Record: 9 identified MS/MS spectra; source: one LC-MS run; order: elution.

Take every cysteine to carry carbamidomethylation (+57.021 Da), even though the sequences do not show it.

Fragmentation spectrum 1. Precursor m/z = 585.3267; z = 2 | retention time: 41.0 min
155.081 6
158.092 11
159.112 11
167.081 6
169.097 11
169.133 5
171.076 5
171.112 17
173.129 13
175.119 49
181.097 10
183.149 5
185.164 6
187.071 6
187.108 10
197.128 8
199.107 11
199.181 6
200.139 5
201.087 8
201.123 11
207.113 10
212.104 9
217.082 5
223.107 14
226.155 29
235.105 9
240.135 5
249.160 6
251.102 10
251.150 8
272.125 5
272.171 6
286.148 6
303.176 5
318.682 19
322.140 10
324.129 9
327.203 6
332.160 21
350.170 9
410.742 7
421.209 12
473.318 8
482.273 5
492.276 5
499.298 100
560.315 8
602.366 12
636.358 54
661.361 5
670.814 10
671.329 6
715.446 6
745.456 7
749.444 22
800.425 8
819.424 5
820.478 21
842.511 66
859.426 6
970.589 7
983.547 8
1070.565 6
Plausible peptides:
1) VSYAIHPVAGR 99%
Mods: none
Mass error: +3.0 ppm
Explained intensity: 57%
Bond coverage: 8 of 10
Explained peaks: 175.119 y1 +R, 303.176 y3 +AG, 499.298 y5 +PV, 636.358 y6 +H, 318.682 y6²⁺, 749.444 y7 +I, 820.478 y8 +A, 410.742 y8²⁺, 983.547 y9 +Y, 492.276 y9²⁺, 1070.565 y10 +S, 187.108 b2 +VS, 350.170 b3 +Y, 421.209 b4 +A, 158.092 y1-NH3, 286.148 y3-NH3, 482.273 y5-NH3, 169.097 b2-H2O, 332.160 b3-H2O, 159.112 a2, 169.133 int(PV-CO), 171.112 int(VA), 197.128 int(PV), 223.107 int(SY-CO), 251.102 int(SY), 251.150 int(IH), 322.140 int(SYA)

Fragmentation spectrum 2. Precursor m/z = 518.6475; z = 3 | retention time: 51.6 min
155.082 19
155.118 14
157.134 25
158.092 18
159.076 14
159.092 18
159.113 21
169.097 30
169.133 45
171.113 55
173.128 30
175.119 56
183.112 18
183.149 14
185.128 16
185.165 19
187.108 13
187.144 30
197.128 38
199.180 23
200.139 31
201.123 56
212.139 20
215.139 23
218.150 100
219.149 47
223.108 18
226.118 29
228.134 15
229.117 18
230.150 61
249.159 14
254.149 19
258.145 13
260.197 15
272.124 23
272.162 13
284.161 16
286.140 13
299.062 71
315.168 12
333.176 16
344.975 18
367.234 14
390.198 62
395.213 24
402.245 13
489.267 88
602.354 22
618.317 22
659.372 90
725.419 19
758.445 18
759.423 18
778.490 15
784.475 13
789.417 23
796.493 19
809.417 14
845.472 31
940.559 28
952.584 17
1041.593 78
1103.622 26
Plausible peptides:
1) IGLTKPVSVGIVGDAK 99%
Mods: none
Mass error: +1.2 ppm
Explained intensity: 43%
Bond coverage: 10 of 15
Explained peaks: 218.150 y2 +AK, 333.176 y3 +D, 390.198 y4 +G, 489.267 y5 +V, 602.354 y6 +I, 659.372 y7 +G, 758.445 y8 +V, 845.472 y9 +S, 1041.593 y11 +PV, 171.113 b2 +IG, 796.493 b8, 952.584 b10 +VG, 200.139 y2-H2O, 201.123 y2-NH3, 315.168 y3-H2O, 367.234 b4-H2O, 254.149 int(GLT-H2O), 272.124 int(VGD), 272.162 int(GLT), 284.161 int(PVS)

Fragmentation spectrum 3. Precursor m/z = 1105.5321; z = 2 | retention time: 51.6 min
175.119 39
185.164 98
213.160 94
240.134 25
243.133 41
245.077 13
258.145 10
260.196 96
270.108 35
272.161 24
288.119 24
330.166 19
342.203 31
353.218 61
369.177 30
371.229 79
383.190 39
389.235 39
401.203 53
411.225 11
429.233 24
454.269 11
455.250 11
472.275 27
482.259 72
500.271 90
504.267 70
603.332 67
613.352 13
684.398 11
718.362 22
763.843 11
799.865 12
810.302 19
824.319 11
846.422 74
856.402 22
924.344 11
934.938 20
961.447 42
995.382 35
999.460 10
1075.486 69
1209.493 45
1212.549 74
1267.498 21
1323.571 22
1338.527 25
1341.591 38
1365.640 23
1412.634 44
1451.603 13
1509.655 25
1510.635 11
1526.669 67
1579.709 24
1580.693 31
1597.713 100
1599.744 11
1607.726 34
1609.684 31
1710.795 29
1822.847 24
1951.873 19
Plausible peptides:
1) VLESAVANAEHNEGADVDELK 99%
Mods: none
Mass error: -0.1 ppm
Explained intensity: 52%
Bond coverage: 10 of 20
Explained peaks: 260.196 y2 +LK, 389.235 y3 +E, 504.267 y4 +D, 603.332 y5 +V, 718.362 y6 +D, 846.422 y8 +GA, 1710.795 y16, 934.938 y18²⁺ +SA, 999.460 y19²⁺ +E, 213.160 b2 +VL, 342.203 b3 +E, 429.233 b4 +S, 500.271 b5 +A, 1607.726 b16, 371.229 y3-H2O, 411.225 b4-H2O, 482.259 b5-H2O, 185.164 a2, 472.275 a5, 240.134 int(SAV-H2O), 243.133 int(LE), 245.077 int(DE), 258.145 int(SAV), 270.108 int(ESA-H2O), 288.119 int(ESA), 330.166 int(LES), 401.203 int(LESA)

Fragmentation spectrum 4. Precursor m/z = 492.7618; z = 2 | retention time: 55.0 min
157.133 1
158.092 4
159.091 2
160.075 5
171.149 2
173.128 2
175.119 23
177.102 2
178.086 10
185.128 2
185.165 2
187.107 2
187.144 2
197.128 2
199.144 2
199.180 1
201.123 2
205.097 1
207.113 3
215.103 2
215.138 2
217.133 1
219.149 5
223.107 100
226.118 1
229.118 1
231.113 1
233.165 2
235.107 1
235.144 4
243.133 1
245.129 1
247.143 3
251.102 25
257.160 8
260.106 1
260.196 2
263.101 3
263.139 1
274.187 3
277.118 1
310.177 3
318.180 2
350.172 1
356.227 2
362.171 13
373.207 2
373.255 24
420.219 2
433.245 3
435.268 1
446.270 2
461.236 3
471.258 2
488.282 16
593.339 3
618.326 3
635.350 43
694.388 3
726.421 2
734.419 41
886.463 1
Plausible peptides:
1) SYVFDVVR 99%
Mods: none
Mass error: +1.4 ppm
Explained intensity: 82%
Bond coverage: 6 of 7
Explained peaks: 175.119 y1 +R, 274.187 y2 +V, 373.255 y3 +V, 488.282 y4 +D, 635.350 y5 +F, 318.180 y5²⁺, 734.419 y6 +V, 251.102 b2 +SY, 350.172 b3 +V, 158.092 y1-NH3, 257.160 y2-NH3, 356.227 y3-NH3, 471.258 y4-NH3, 618.326 y5-NH3, 223.107 a2, 171.149 int(VV-CO), 187.107 int(DV-CO), 199.144 int(VV), 215.103 int(DV), 219.149 int(VF-CO), 235.107 int(FD-CO), 235.144 int(YV-CO), 247.143 int(VF), 263.101 int(FD), 263.139 int(YV), 362.171 int(VFD), 461.236 int(VFDV)

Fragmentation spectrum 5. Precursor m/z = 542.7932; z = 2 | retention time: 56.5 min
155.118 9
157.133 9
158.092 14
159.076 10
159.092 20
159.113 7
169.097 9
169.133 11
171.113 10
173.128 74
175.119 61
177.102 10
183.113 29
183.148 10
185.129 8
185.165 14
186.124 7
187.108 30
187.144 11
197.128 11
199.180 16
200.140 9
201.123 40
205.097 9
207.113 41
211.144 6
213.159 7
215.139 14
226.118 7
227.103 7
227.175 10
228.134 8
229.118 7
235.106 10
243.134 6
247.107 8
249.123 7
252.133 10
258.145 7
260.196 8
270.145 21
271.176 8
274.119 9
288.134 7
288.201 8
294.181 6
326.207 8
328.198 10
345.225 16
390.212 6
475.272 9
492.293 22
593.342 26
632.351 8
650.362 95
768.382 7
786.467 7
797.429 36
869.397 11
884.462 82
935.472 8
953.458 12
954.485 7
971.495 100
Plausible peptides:
1) ISSFGTFGIR 99%
Mods: none
Mass error: +0.5 ppm
Explained intensity: 67%
Bond coverage: 9 of 9
Explained peaks: 175.119 y1 +R, 288.201 y2 +I, 345.225 y3 +G, 492.293 y4 +F, 593.342 y5 +T, 650.362 y6 +G, 797.429 y7 +F, 884.462 y8 +S, 971.495 y9 +S, 201.123 b2 +IS, 158.092 y1-NH3, 271.176 y2-NH3, 328.198 y3-NH3, 632.351 y6-H2O, 390.212 y7-H2O²⁺, 183.113 b2-H2O, 270.145 b3-H2O, 173.128 a2, 159.076 int(GT), 171.113 int(GI), 177.102 int(FG-CO), 205.097 int(FG), 207.113 int(SF-CO), 235.106 int(SF), 249.123 int(TF)

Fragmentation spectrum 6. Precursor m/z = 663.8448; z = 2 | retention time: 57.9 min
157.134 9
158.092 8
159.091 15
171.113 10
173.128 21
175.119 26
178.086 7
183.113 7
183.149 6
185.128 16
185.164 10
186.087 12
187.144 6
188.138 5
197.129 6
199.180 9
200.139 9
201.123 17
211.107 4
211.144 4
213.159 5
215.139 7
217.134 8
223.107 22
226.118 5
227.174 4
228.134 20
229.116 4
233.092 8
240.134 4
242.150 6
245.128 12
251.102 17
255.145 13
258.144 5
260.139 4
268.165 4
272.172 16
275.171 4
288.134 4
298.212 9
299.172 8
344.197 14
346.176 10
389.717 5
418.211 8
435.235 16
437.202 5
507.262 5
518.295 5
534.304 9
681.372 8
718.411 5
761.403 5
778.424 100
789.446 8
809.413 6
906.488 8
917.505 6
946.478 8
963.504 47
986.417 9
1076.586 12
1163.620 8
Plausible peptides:
1) YTVGQPFVYPR 99%
Mods: none
Mass error: -1.3 ppm
Explained intensity: 58%
Bond coverage: 9 of 10
Explained peaks: 175.119 y1 +R, 272.172 y2 +P, 435.235 y3 +Y, 534.304 y4 +V, 681.372 y5 +F, 778.424 y6 +P, 389.717 y6²⁺, 906.488 y7 +Q, 963.504 y8 +G, 1163.620 y10 +TV, 158.092 y1-NH3, 255.145 y2-NH3, 418.211 y3-NH3, 761.403 y6-NH3, 946.478 y8-NH3, 346.176 b3-H2O, 173.128 int(TV-CO), 183.113 int(TV-H2O), 186.087 int(GQ), 201.123 int(TV), 217.134 int(PF-CO), 226.118 int(QP), 240.134 int(TVG-H2O), 245.128 int(PF), 258.144 int(TVG), 344.197 int(PFV), 507.262 int(PFVY)

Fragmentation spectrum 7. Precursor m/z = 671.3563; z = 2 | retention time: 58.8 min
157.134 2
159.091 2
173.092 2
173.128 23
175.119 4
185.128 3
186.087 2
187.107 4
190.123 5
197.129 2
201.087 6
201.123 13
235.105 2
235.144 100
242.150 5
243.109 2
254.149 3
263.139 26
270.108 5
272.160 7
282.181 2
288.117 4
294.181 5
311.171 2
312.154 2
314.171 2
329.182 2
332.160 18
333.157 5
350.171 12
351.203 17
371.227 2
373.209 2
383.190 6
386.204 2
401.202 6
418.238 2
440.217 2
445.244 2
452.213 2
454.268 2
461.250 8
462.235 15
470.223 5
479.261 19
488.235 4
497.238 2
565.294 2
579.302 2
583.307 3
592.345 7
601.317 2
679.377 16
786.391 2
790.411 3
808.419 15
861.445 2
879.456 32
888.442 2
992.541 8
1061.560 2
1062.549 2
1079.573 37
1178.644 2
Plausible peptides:
1) YVSLAESIQGFK 99%
Mods: none
Mass error: +0.3 ppm
Explained intensity: 89%
Bond coverage: 10 of 11
Explained peaks: 294.181 y2 +FK, 351.203 y3 +G, 479.261 y4 +Q, 592.345 y5 +I, 679.377 y6 +S, 808.419 y7 +E, 879.456 y8 +A, 992.541 y9 +L, 1079.573 y10 +S, 1178.644 y11 +V, 263.139 b2 +YV, 350.171 b3 +S, 461.250 y4-H2O, 462.235 y4-NH3, 790.411 y7-H2O, 861.445 y8-H2O, 1061.560 y10-H2O, 1062.549 y10-NH3, 332.160 b3-H2O, 445.244 b4-H2O, 235.144 a2, 157.134 int(LA-CO), 173.092 int(AE-CO), 173.128 int(SL-CO), 185.128 int(LA), 186.087 int(QG), 187.107 int(VS), 201.087 int(AE), 201.123 int(SL), 242.150 int(IQ), 254.149 int(SLA-H2O), 270.108 int(AES-H2O), 272.160 int(SLA), 288.117 int(AES), 311.171 int(SIQ-H2O), 314.171 int(LAE), 329.182 int(SIQ), 333.157 int(QGF), 371.227 int(VSLA), 386.204 int(SIQG), 401.202 int(SLAE)

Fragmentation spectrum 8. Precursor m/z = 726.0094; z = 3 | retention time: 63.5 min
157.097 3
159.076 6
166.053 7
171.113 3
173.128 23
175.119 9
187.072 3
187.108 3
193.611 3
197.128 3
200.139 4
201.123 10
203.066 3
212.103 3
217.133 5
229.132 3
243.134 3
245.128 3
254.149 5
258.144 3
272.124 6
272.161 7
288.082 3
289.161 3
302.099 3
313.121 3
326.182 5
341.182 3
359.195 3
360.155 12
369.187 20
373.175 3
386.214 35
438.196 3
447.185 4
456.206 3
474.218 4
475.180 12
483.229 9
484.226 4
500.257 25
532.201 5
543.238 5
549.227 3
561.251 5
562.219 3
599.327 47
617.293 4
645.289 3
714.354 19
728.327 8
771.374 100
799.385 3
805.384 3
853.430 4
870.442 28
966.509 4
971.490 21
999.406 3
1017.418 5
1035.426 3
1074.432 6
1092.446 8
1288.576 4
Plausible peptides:
1) TGISDSPFDDGLTVGDVNPGGR 99%
Mods: none
Mass error: -0.8 ppm
Explained intensity: 87%
Bond coverage: 16 of 21
Explained peaks: 175.119 y1 +R, 289.161 y3 +GG, 386.214 y4 +P, 193.611 y4²⁺, 500.257 y5 +N, 599.327 y6 +V, 714.354 y7 +D, 771.374 y8 +G, 870.442 y9 +V, 971.490 y10 +T, 159.076 b2 +TG, 272.161 b3 +I, 359.195 b4 +S, 474.218 b5 +D, 561.251 b6 +S, 1035.426 b10, 1092.446 b11 +G, 369.187 y4-NH3, 483.229 y5-NH3, 799.385 y16-H2O²⁺, 254.149 b3-H2O, 341.182 b4-H2O, 456.206 b5-H2O, 543.238 b6-H2O, 1017.418 b10-H2O, 1074.432 b11-H2O, 1288.576 b13-H2O, 157.097 int(VG), 171.113 int(GI), 173.128 int(IS-CO), 201.123 int(IS), 203.066 int(SD), 212.103 int(NP), 217.133 int(PF-CO), 245.128 int(PF), 258.144 int(GIS), 272.124 int(VGD), 288.082 int(DDG), 360.155 int(PFD), 373.175 int(GISD), 447.185 int(DSPF), 475.180 int(PFDD), 532.201 int(PFDDG), 645.289 int(PFDDGL)

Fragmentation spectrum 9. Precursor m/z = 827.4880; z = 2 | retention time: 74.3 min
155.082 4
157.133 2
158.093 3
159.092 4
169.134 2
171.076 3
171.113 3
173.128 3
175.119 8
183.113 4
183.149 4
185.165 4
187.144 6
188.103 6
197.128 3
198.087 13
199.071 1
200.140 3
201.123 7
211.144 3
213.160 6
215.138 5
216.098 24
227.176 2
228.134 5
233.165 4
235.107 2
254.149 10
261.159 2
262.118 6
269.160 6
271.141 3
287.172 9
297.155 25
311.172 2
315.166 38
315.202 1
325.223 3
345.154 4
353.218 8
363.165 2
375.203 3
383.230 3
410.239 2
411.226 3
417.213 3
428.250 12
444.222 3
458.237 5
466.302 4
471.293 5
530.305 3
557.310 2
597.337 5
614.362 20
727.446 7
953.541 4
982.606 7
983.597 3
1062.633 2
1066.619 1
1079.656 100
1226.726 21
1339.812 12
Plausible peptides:
1) NTVLFPGVVIPITAGR 99%
Mods: none
Mass error: +0.0 ppm
Explained intensity: 84%
Bond coverage: 8 of 15
Explained peaks: 175.119 y1 +R, 614.362 y6, 727.446 y7 +I, 982.606 y10 +GVV, 1079.656 y11 +P, 1226.726 y12 +F, 1339.812 y13 +L, 216.098 b2 +NT, 315.166 b3 +V, 428.250 b4 +L, 158.093 y1-NH3, 597.337 y6-NH3, 1062.633 y11-NH3, 198.087 b2-H2O, 199.071 b2-NH3, 297.155 b3-H2O, 410.239 b4-H2O, 411.226 b4-NH3, 557.310 b5-H2O, 188.103 a2, 287.172 a3, 155.082 int(PG), 173.128 int(TV-CO), 183.113 int(TV-H2O), 183.149 int(IP-CO), 185.165 int(VL-CO), 187.144 int(IT-CO), 197.128 int(IT-H2O), 201.123 int(TV), 211.144 int(IP), 213.160 int(VL), 215.138 int(IT), 233.165 int(LF-CO), 254.149 int(PGV), 261.159 int(LF), 353.218 int(PGVV), 383.230 int(PITA), 466.302 int(PGVVI)

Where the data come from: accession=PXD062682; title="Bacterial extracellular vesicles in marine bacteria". Experimental condition: organism: marine metagenome; setting: surface seawater, about 6 m depth, South Pacific Ocean. Proteins were proteolysed with trypsin. Mass spectrometer Q Exactive HF, fragmentation HCD.